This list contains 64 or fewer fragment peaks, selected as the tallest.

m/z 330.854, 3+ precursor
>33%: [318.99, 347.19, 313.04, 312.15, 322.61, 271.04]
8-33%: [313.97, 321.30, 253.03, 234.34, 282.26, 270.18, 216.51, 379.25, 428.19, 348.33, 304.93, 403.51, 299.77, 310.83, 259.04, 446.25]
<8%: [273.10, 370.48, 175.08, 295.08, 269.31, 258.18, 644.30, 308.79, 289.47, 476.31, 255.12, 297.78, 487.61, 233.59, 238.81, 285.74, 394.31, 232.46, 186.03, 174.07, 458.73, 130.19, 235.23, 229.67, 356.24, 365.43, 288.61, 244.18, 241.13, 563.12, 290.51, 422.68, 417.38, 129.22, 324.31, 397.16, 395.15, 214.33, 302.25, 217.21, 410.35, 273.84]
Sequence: GKIESELSK (very strong)
Mods: none; Molecular formula: C42H75N11O16; Calculated mass: 989.5393 Da; Bonds covered: 6 of 8; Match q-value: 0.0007; Measured neutral mass: 989.540 Da; Residues the ladder does not order: I3-E4, S8-K9
Explained peaks: 347.19 -> y3, 312.15 -> y8^3, 322.61 -> b6^2, 271.04 -> a3, 234.34 -> y2, 282.26 -> y5^2, 379.25 -> b7^2, 428.19 -> b4, 403.51 -> y7^2, 644.30 -> b6, 476.31 -> y4, 186.03 -> b2

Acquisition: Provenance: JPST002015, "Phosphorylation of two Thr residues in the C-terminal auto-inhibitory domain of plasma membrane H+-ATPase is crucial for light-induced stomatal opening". The sample analysed here came from Arabidopsis thaliana. Sample conditions: material: guard cell protoplasts; extract: phosphopeptides (HAMMOC enrichment). Digest: trypsin. Data were collected on LTQ Orbitrap. The fragment scans are low resolution (about ±0.5 m/z).